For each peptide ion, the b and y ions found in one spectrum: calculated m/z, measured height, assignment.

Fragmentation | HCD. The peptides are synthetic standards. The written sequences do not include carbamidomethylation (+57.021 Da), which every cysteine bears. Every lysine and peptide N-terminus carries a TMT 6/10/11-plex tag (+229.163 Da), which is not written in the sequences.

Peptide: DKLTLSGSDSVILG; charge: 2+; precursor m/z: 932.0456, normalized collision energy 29
189.123 20 y2
302.207 20 y3
345.197 40 b1
587.366 10 b7^2
630.882 20 b8^2
688.395 290 b9^2
731.911 589 b10^2
781.445 999 b11^2
815.539 10 b3
837.988 949 b12^2
894.530 280 b13^2
916.587 10 b4
1029.671 20 b5
1116.703 10 b6
1375.783 10 b9
1462.815 20 b10
1561.884 30 b11

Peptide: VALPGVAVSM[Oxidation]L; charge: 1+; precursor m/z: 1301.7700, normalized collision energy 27
329.239 130 b1
400.276 270 b2
513.360 999 b3
536.275 30 y5
610.413 30 b4
667.434 70 b5
766.502 270 b6
789.417 549 y8
837.540 220 b7
902.502 80 y9
936.608 280 b8
1023.640 70 b9

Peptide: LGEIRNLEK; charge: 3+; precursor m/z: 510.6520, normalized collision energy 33
253.163 25 y2^2
309.705 5 y3^2
343.254 40 b1
376.276 145 y1
399.755 120 b5^2
444.777 10 y5^2
456.777 40 b6^2
501.319 999 y6^2
505.318 210 y2
513.319 10 b7^2
529.318 480 b3
577.840 50 b8^2
594.351 95 y8^2
618.402 55 y3
642.402 50 b4
732.445 80 y4

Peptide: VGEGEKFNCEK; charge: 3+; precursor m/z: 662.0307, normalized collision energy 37
329.239 500 b1
376.276 500 y1
515.303 333 b3
529.816 166 b6^2
642.363 500 y6^2
665.349 333 y3
701.367 166 b5
735.395 333 y8^2
804.908 166 b10^2
828.427 999 y10^2
926.460 333 y5

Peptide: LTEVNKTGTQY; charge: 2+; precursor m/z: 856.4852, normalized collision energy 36
182.081 30 y1
310.140 30 y2
343.254 659 b1
444.302 350 b2
572.361 370 b6^2
573.345 999 b3
622.884 270 b7^2
651.395 320 b8^2
672.413 509 b4
701.919 430 b9^2
765.948 549 b10^2
786.456 440 b5
926.514 290 y6
1040.557 500 y7
1139.626 330 y8
1268.668 200 y9
1301.783 60 b8
1369.716 490 y10

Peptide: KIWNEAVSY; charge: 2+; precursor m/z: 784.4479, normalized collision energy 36
182.081 60 y1
269.113 80 y2
500.821 210 b4^2
565.342 999 b5^2
587.428 70 b1
600.861 769 b6^2
650.395 160 b7^2
693.911 50 b8^2
700.512 50 b2
886.591 20 b3
1000.634 40 b4
1129.677 60 b5
1200.714 50 b6

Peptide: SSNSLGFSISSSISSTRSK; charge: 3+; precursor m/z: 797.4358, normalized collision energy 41
317.202 320 b1
376.276 599 y1
404.234 180 b2
463.308 430 y2
518.277 440 b3
547.822 140 y8^2
605.309 819 b4
619.409 100 y3
718.393 320 b5
775.415 999 b6
836.957 170 y14^2
893.499 160 y15^2
894.521 380 y6
922.483 270 b7
1009.515 280 b8
1094.637 120 y8
1181.669 160 y9
1268.701 370 y10

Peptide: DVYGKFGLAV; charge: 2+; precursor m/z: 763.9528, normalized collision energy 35
118.086 30 y1
189.123 50 y2
345.197 460 b1
444.266 959 b2
511.308 400 b5^2
584.842 270 b6^2
607.329 280 b3
613.353 899 b7^2
664.350 110 b4
669.895 999 b8^2
705.413 749 b9^2
863.555 60 y6
920.577 200 y7
1021.608 50 b5
1083.640 260 y8

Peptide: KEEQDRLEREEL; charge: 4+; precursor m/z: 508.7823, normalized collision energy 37
132.102 285 y1
294.218 143 b1^2
358.739 357 b2^2
415.572 428 b6^3
423.260 500 b3^2
453.266 71 b7^3
472.762 714 y7^2
487.290 357 b4^2
496.280 428 b8^3
544.803 999 b5^2
546.288 214 y4
594.304 143 y9^2
658.826 71 y10^2
675.331 214 y5
788.415 214 y6

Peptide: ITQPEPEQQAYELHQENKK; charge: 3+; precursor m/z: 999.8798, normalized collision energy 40
343.254 599 b1
376.276 320 y1
444.302 539 b2
552.843 80 y5^2
572.361 999 b3
621.372 190 y6^2
669.413 60 b4
677.914 100 y7^2
733.534 140 y2
742.435 60 y8^2
798.456 909 b5
823.967 50 y9^2
847.577 250 y3
976.619 250 y4
1024.551 240 b7
1100.592 110 y14^2
1104.678 360 y5
1152.610 100 b8
1241.737 280 y6
1351.706 50 b10
1354.821 80 y7
1643.811 60 b12

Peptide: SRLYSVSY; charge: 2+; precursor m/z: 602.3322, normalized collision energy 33
182.081 500 y1
269.113 939 y2
317.202 30 b1
368.182 30 y3
375.229 140 b4^2
418.745 400 b5^2
468.279 500 b6^2
473.303 60 b2
511.795 999 b7^2
749.451 40 b4
836.483 120 b5
935.551 220 b6
1022.583 110 b7

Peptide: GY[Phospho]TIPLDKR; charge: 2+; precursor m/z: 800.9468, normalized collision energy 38
175.119 110 y1
287.192 70 b1
429.274 30 y5^2
530.221 80 b2
532.377 999 y2
631.269 180 b3
647.404 50 y3
713.891 50 b8^2
744.353 240 b4
857.541 200 y5
954.490 40 b6
970.625 30 y6
1069.517 260 b7
1071.672 30 y7
1426.775 30 b8